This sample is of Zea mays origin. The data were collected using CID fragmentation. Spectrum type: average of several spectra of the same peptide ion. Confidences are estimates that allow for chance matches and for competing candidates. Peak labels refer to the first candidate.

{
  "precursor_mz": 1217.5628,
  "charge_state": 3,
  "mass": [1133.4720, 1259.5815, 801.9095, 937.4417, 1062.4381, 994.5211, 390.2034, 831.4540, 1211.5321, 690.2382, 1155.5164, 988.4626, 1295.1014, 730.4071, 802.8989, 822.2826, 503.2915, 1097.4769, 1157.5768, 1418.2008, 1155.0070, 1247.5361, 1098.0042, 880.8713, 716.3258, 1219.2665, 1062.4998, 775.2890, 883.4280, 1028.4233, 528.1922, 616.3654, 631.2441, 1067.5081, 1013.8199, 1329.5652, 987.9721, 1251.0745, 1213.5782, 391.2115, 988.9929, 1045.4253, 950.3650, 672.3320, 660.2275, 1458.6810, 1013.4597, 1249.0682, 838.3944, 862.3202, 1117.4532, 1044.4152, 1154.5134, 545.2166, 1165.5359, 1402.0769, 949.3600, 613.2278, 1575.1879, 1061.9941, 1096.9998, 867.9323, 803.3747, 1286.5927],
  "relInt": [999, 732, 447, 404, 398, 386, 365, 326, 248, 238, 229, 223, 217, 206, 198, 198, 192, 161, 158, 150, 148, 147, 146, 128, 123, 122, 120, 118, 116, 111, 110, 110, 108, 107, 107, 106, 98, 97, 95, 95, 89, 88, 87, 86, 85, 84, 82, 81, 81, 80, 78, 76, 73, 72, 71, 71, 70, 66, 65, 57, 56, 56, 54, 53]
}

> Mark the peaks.
390.2034	y(3) +SQR
503.2915	y(4) +L
616.3654	y(5) +L
730.4071	y(6) +N
831.4540	y(7) +T
994.5211	y(8) +Y
1157.5768	y(9) +Y
838.3944	y(14)^2
937.4417	y(16)^2 +PT
987.9721	y(17)^2 +T
1096.9998	y(19)^2 +AM[+15.9949]
1154.5134	y(20)^2 +D
1259.5815	y(22)^2 +PL
1295.1014	y(23)^2 +A
631.2441	b(6)
775.2890	b(8) +GS
862.3202	b(9) +S
949.3600	b(10) +S
1062.4381	b(11) +L
1133.4720	b(12) +A
1251.0745	y(22)-NH3^2
1286.5927	y(23)-NH3^2
613.2278	b(6)-H2O
1044.4152	b(11)-H2O
1045.4253	b(11)-NH3
1211.5321	p-H2O^3
391.2115	y(3) iso1
988.4626	y(17)^2 iso1
1155.0070	y(20)^2 iso1
1155.5164	y(20)^2 iso2

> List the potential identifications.
TNC[+57.0215]PASGSSSLAPLDAM[+15.9949]TPTAFDNAYYTNLLSQR
Assignment confidence: 99%